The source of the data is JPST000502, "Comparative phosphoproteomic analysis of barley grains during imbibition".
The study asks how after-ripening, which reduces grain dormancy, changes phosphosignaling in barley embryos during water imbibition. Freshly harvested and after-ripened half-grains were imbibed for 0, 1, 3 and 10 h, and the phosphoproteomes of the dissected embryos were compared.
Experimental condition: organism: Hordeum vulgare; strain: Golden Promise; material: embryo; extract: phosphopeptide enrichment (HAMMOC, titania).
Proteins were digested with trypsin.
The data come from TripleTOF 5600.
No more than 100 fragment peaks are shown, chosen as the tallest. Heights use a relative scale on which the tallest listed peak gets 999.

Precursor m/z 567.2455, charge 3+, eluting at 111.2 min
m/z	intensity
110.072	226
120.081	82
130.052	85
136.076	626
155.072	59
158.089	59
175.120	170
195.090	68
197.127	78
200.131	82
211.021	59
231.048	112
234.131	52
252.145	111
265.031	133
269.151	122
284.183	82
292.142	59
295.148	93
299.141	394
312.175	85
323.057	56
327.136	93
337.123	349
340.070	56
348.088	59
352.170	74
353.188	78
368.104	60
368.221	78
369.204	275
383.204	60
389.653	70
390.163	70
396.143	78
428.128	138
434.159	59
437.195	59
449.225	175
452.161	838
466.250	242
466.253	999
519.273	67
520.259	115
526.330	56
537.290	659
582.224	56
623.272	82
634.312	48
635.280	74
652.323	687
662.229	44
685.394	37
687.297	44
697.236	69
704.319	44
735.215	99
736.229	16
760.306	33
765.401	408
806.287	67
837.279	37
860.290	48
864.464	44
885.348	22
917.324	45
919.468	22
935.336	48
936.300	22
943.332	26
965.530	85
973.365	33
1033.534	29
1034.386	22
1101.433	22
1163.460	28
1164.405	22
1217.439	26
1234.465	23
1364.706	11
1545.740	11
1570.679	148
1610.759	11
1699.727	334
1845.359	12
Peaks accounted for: y1 (175.120); y2 (312.175); y3 (369.204); y4 (466.253); y5 (537.290); y5++ (269.151); y6 (652.323); y7 (765.401); y7++ (383.204); y8 (864.464); y9 (965.530); y10++ (687.297); b2 (327.136); b3 (735.215); b5 (935.336); b7 (1163.460); b8 (1234.465); y2-NH3 (295.148); y3-NH3 (352.170); y4-NH3 (449.225); y5-NH3 (520.259); y6-H2O (634.312); y6-NH3 (635.280); y11-NH3++ (760.306); b5-H2O (917.324); a2 (299.141); parent (1699.727); int(GH) (195.090); int(PGH) (292.142); Imm-H (110.072); Imm-Y (136.076)
Proposed peptide: YYC[+305.0682]TVIDAPGHR - 90%
Modifications: glutathionylation on C3; Molecular formula: C72H106N20O24S2; Theoretical neutral mass: 1698.7130 Da; Error: +1.0 ppm; Share of listed intensity explained: 59%; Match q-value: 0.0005; Neutral mass: 1698.715 Da; Order not shown by the fragments: none